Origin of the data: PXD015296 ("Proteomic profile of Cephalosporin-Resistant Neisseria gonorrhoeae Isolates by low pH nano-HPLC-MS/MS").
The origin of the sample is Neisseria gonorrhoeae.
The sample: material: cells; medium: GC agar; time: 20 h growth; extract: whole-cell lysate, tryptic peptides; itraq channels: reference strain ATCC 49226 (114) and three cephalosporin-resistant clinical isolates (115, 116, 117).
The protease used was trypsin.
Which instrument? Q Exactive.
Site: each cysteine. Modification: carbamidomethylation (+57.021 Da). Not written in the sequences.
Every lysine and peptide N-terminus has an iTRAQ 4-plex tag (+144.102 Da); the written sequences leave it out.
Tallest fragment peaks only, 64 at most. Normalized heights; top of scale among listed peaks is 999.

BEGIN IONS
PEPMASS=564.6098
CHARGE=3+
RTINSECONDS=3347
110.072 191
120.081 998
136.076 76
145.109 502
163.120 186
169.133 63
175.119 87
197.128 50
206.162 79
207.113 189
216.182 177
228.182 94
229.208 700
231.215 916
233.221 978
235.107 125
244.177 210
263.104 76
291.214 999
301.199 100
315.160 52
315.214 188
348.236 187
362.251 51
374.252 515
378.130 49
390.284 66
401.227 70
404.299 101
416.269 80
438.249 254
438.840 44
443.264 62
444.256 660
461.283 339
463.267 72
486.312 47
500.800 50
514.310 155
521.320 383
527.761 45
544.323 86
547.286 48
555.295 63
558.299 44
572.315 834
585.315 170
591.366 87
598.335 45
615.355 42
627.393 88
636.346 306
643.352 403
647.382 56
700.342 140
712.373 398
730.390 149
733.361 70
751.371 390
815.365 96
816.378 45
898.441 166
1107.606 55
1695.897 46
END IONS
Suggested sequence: VAEQASFDDFM[Oxidation]K
Confidence: 99%
Competing matches: none in contention
PTMs: oxidation on M11
Formula: C69[13C]6H114N16[15N]2O24S
Monoisotopic mass: 1690.8116 Da
Precursor mass error: -2.4 ppm
From protein: Methionine--tRNA ligase (metG, B4RPM0)
Protein positions: 608-619
Precursor neutral mass: 1690.808 Da
Matched peaks: y1+ = 291.214, y2+ = 438.249, y3+ = 585.315, y4+ = 700.342, y5+ = 815.365, b1+ = 244.177, b2+ = 315.214, b3+ = 444.256, b4+ = 572.315, b5+ = 643.352, b6+ = 730.390, y2-CH4SO+ = 374.252, y3-CH4SO+ = 521.320, y4-CH4SO+ = 636.346, y5-CH4SO+ = 751.371, y6-CH4SO+ = 898.441, b6-H2O+ = 712.373, a1+ = 216.182, a4+ = 544.323, a5+ = 615.355, int SF-CO = 207.113, int SF = 235.107, int FD = 263.104, int FDD = 378.130, immonium F = 120.081, intact tag = 145.109